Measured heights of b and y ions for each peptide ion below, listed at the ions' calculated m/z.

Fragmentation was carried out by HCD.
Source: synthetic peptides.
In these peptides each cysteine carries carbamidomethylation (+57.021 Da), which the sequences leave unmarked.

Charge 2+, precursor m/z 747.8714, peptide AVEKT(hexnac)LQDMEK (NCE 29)
```text
147.113|64 [y1]
171.113|100 [b2]
276.155|25 [y2]
300.155|20 [b3]
407.196|61 [y3]
522.223|28 [y4]
650.281|59 [y5]
763.365|84 [y6]
```

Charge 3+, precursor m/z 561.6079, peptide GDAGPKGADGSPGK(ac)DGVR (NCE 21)
```text
175.119|1 [y1]
331.209|2 [y3]
385.711|100 [y7++]
413.688|2 [b10++]
429.227|3 [y8++]
446.236|5 [y4]
457.204|11 [b11++]
526.262|1 [b6]
616.341|2 [y5]
619.294|2 [b14++]
673.363|6 [y6]
691.855|1 [y14++]
720.365|2 [y15++]
755.884|2 [y16++]
769.348|2 [b9]
770.416|27 [y7]
826.369|6 [b10]
913.401|30 [b11]
```

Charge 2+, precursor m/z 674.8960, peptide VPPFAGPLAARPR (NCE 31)
```text
175.119|10 [y1]
197.128|12 [b2]
272.172|4 [y2]
294.181|1 [b3]
441.250|2 [b4]
512.287|4 [b5]
569.308|2 [b6]
576.835|22 [y11++]
625.362|100 [y12++]
666.361|14 [b7]
780.484|4 [y7]
837.505|10 [y8]
908.542|5 [y9]
1055.611|2 [y10]
1152.664|30 [y11]
```

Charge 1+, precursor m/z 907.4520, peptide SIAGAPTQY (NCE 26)
```text
310.140|9 [y2]
329.182|2 [b4]
400.219|5 [b5]
411.187|4 [y3]
497.272|2 [b6]
508.240|100 [y4]
579.277|6 [y5]
598.320|3 [b7]
636.299|5 [y6]
707.336|9 [y7]
726.378|5 [b8]
```

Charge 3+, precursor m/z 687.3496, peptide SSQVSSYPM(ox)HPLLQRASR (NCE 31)
```text
175.071|5 [b2]
175.119|3 [y1]
303.130|17 [b3]
402.198|9 [b4]
470.788|6 [y8++]
489.230|2 [b5]
539.317|5 [y9++]
612.835|2 [y10++]
661.362|38 [y11++]
742.893|14 [y12++]
786.409|27 [y13++]
829.925|100 [y14++]
879.459|45 [y15++]
940.569|3 [y8]
943.489|3 [y16++]
```

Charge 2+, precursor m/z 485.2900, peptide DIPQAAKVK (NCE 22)
```text
229.118|7 [b2]
371.235|100 [y7++]
427.777|4 [y8++]
516.350|2 [y5]
644.409|2 [y6]
741.462|22 [y7]
```

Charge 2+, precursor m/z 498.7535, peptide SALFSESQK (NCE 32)
```text
147.113|5 [y1]
159.076|38 [b2]
272.160|22 [b3]
275.171|6 [y2]
362.203|22 [y3]
363.177|1 [y6++]
419.719|3 [y7++]
491.246|10 [y4]
578.278|76 [y5]
725.346|100 [y6]
838.430|45 [y7]
909.468|2 [y8]
```

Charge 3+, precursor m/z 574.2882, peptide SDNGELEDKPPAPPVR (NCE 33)
```text
175.119|9 [y1]
203.066|29 [b2]
234.650|15 [y4++]
317.109|4 [b3]
318.695|11 [y6++]
367.221|71 [y7++]
371.240|10 [y3]
374.131|6 [b4]
431.269|9 [y8++]
468.293|54 [y4]
488.782|6 [y9++]
503.173|4 [b5]
539.330|9 [y5]
543.241|2 [b10++]
553.304|12 [y10++]
609.846|28 [y11++]
616.257|1 [b6]
636.383|55 [y6]
674.367|6 [y12++]
702.878|21 [y13++]
733.436|100 [y7]
759.899|18 [y14++]
817.413|3 [y15++]
861.531|6 [y8]
976.557|5 [y9]
1105.600|3 [y10]
```